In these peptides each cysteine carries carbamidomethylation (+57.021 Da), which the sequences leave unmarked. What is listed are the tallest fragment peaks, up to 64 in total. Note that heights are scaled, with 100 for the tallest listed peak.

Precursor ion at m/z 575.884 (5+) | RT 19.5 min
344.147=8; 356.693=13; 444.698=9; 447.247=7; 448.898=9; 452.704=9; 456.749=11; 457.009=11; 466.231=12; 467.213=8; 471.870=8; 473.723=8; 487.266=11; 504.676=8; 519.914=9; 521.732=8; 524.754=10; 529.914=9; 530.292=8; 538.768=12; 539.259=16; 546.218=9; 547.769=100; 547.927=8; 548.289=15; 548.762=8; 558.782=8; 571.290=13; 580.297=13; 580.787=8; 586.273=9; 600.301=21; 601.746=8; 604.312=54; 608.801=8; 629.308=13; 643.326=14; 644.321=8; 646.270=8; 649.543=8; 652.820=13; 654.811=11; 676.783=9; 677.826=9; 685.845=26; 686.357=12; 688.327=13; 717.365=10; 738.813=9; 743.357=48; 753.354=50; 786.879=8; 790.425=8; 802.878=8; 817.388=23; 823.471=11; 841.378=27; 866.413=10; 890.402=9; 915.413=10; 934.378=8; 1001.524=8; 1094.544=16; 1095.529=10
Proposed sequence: LISHLHDGQGTGSSDYIPRPYDSTMK
Assignment confidence: strong, 90%
Lower-ranked matches: none
Modifications: none
Molecular formula: C124H191N35O42S
Calculated monoisotopic mass: 2874.3607 Da
Bonds covered: 10 of 25
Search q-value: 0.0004
Measured neutral mass: 2874.384 Da
Stretches of unproven order: L1-Q9, G10-T11, P18-R19, P20-D22, S23-K26
Fragment matches:
466.231	y4
538.768	y9-H2O++
539.259	y9-NH3++
547.769	y9++
571.290	b11-H2O++
580.297	b11++
600.301	b12-NH3++
604.312	y10++
608.801	b12++
629.308	int PRPYD
643.326	b13-H2O++
685.845	y11++
743.357	y12++
753.354	b15++
786.879	y13++
841.378	y7
1001.524	b9

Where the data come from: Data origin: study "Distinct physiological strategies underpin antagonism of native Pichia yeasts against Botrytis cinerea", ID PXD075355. Organisms in this study: Pichia kudriavzevii and Pichia kluyveri. Sample conditions: material: cells from culture; treatment: mono-culture. Digest: trypsin. The instrument used was timsTOF Pro.